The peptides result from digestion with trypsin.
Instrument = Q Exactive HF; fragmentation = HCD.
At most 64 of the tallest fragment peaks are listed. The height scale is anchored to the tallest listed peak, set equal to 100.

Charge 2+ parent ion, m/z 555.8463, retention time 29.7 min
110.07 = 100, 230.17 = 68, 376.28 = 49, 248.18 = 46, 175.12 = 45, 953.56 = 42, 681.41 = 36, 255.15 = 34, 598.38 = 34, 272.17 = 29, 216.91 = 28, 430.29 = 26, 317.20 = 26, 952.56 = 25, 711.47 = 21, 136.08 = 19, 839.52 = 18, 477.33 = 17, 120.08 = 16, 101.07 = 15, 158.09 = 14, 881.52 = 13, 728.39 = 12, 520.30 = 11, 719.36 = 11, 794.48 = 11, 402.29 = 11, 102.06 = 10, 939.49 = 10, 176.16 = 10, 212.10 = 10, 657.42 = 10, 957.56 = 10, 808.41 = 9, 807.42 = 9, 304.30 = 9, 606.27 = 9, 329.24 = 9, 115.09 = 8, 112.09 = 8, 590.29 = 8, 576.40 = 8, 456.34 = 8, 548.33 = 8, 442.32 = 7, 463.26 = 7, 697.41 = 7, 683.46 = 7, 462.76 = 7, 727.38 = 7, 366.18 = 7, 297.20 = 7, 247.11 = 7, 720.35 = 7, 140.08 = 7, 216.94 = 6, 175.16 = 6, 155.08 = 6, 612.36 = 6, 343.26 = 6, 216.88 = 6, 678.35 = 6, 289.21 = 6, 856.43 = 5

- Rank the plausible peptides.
  [TMT6plex]-SLPAIQPR
Confidence: 99%

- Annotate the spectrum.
  immonium Q: 101.07
immonium R-NH3: 112.09
y1-NH3: 158.09
y1: 175.12
cleaved tag: 230.17
y2-NH3: 255.15
y2: 272.17
a1: 289.21
b1: 317.20
a2: 402.29
b2: 430.29
b4: 598.38
y6: 681.41
a5: 683.46
b5: 711.47
b6: 839.52

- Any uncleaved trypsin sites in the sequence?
  Zero missed sites.

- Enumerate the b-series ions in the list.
  b1, b2, b4, b5 and b6.

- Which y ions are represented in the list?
  y1, y2 and y6.